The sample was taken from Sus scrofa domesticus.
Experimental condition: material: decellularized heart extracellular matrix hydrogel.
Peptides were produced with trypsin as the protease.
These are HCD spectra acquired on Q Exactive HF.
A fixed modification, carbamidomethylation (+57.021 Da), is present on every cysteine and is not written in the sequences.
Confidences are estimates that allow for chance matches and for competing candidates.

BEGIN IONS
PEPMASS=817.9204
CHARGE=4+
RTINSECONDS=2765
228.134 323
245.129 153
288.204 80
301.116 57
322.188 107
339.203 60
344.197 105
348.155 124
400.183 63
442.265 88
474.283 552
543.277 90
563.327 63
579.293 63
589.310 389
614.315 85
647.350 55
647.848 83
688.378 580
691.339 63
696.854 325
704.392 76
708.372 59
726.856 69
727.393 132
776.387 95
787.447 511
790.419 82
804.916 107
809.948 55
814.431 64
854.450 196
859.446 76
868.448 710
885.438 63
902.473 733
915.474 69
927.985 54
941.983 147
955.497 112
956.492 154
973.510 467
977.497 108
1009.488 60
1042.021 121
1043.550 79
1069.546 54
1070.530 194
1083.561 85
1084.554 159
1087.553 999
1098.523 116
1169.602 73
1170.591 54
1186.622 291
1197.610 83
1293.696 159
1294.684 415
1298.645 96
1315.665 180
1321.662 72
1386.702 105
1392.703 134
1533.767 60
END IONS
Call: AIKEGDLSTKYDAPFVFAEVNADVVDWIR
Confidence: 0.99
Explained intensity: 74% | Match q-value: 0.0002
Assignments: 245.129 int(PF), 288.204 y2, 301.116 int(NAD), 344.197 int(PFV), 348.155 int(FAE), 400.183 int(VNAD), 442.265 b4, 474.283 y3, 589.310 y4, 614.315 b6, 688.378 y5, 696.854 b13^2, 727.393 b7, 787.447 y6, 814.431 b8, 859.446 b16-18^2, 868.448 b16^2, 885.438 y7-17, 902.473 y7, 915.474 b9, 941.983 b17^2, 955.497 y8-18, 956.492 y8-17, 973.510 y8, 977.497 b18^2, 1042.021 b19^2, 1069.546 y9-18, 1070.530 y9-17, 1087.553 y9, 1169.602 y10-17, 1186.622 y10, 1298.645 y11-17, 1315.665 y11, 1321.662 b12, 1386.702 y12, 1392.703 b13, 1533.767 y13